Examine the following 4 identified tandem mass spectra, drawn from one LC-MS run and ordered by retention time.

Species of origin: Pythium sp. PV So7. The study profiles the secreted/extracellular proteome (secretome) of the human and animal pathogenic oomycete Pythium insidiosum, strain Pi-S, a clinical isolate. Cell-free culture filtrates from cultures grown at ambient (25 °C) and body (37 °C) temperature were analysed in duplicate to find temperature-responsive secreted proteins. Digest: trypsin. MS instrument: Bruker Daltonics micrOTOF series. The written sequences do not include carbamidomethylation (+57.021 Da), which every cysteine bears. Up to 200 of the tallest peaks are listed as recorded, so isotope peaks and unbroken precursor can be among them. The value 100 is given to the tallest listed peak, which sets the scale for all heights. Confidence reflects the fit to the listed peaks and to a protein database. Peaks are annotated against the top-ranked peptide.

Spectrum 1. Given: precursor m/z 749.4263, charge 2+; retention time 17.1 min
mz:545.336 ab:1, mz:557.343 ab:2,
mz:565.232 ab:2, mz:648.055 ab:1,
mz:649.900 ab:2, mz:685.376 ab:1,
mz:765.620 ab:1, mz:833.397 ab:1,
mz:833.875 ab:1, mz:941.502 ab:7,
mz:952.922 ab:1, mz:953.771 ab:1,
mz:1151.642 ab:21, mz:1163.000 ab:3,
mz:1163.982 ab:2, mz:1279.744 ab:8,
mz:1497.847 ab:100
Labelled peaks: 545.34 -> y_4, 557.34 -> b_5, 941.50 -> y_8, 1151.64 -> y_10, 1279.74 -> y_11, 1497.85 -> prec
Proposed sequence: AFKPLPSPDELRK
Confidence: strong, 90%
Modifications: none
Chemical formula: C69H112N18O19
Precursor mass error: +2.0 ppm

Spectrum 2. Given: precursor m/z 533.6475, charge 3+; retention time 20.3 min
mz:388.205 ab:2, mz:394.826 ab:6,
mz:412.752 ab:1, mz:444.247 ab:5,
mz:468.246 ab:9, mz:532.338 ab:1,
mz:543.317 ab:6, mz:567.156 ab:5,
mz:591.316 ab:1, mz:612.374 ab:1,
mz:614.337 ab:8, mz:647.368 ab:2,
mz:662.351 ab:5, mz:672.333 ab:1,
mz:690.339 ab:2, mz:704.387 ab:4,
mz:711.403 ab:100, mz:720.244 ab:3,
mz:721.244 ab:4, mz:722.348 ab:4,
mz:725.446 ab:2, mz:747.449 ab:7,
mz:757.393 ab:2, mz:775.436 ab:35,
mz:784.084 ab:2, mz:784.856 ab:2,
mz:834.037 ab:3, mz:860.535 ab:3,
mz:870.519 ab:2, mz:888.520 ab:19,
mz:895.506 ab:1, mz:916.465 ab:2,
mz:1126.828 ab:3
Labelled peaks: 412.75 -> y_8^2, 444.25 -> y_4, 468.25 -> int(PAVAE), 543.32 -> y_5, 704.39 -> b_6, 711.40 -> y_7, 775.44 -> b_7, 870.52 -> b_8-H2O, 888.52 -> b_8
Proposed sequence: IKELGYALPAVAEPK
Confidence: strong, 90%
Modifications: none
Chemical formula: C75H123N17O21
Precursor mass error: +7.9 ppm

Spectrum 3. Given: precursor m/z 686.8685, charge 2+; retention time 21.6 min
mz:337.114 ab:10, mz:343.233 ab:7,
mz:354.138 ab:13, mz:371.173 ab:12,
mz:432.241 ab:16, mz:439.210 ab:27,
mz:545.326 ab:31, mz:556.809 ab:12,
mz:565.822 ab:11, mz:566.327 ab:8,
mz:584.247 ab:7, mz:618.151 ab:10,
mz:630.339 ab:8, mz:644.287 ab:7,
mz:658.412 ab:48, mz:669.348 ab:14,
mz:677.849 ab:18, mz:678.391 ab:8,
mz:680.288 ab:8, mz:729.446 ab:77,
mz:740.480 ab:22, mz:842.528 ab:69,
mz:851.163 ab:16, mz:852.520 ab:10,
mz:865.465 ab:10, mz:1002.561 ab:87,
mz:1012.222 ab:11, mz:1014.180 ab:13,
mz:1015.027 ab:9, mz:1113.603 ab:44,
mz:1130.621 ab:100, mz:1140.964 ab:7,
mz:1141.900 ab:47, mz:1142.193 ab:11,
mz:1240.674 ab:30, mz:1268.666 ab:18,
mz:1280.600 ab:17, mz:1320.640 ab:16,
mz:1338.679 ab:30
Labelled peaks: 354.14 -> b_3-NH3, 371.17 -> b_3, 432.24 -> y_4, 545.33 -> y_5, 556.81 -> y_10-H2O^2, 565.82 -> y_10^2, 566.33 -> y_10^2 13C, 644.29 -> b_5, 658.41 -> y_6, 677.85 -> prec-H2O^2, 729.45 -> y_7, 842.53 -> y_8, 1002.56 -> y_9, 1113.60 -> y_10-NH3, 1130.62 -> y_10, 1240.67 -> y_11-H2O
Proposed sequence: NQQCLALLDAVK
Confidence: very strong, 99%
Modifications: only the fixed ones
Chemical formula: C58H101N17O19S
Precursor mass error: +3.2 ppm

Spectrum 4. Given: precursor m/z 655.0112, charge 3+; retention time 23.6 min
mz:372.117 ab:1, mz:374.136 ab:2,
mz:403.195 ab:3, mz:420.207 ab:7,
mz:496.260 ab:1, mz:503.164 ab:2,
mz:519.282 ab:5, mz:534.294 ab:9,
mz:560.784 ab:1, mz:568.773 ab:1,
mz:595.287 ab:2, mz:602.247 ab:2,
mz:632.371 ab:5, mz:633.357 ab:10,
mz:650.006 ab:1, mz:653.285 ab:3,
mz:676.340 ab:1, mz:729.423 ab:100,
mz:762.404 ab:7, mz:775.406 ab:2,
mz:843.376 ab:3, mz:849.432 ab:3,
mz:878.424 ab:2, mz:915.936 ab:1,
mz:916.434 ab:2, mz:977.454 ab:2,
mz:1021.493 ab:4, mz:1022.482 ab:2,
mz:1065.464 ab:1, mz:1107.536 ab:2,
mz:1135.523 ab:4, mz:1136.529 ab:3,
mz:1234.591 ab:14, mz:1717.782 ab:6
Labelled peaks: 403.20 -> y_4-NH3, 519.28 -> y_5, 632.37 -> y_6, 729.42 -> y_7, 1135.52 -> b_10, 1136.53 -> b_10 13C, 1234.59 -> b_11
Proposed sequence: ISYIVESNDNVPLVSTGR
Confidence: strong, 90%
Modifications: none
Chemical formula: C85H139N23O30
Precursor mass error: +3.0 ppm